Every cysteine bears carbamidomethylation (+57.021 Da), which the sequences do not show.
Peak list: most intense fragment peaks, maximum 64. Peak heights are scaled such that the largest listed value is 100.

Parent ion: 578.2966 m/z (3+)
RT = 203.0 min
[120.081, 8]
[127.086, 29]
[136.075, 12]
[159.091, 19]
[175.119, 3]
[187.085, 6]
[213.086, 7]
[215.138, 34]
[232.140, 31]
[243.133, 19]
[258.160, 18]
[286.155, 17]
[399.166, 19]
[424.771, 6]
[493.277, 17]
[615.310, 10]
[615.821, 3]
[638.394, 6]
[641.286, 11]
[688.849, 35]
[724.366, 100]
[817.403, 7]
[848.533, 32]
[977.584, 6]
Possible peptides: {"VWAFEDALQAVRDGR": "high, 99%"}
Modified residues: none | Formula: C77H117N23O23 | Theoretical neutral mass: 1731.8693 Da | Cleavages seen: 7 of 14 | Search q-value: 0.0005 | Taxon: Pseudomonas putida | Precursor neutral mass: 1731.868 Da
Explained peaks: 724.366 = y13^2+ | 688.849 = y12^2+ | 232.140 = y2 | 159.091 = imm W | 243.133 = y4-H2O^2+ | 258.160 = a2 | 286.155 = b2 | 493.277 = y9^2+ | 615.310 = y11^2+ | 120.081 = imm F | 817.403 = y14^2+ | 175.119 = y1

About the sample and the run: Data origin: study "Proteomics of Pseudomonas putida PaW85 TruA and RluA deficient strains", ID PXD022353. The analysed material came from Pseudomonas putida KT2440. Sample conditions: strain: PaW85 (KT2440 isogenic); material: whole cells; genotype: rluA deletion; medium: M9 glucose + casamino acids; time: mid-log phase. Protein cleavage by trypsin. Tandem mass spectra were obtained on LTQ Orbitrap XL.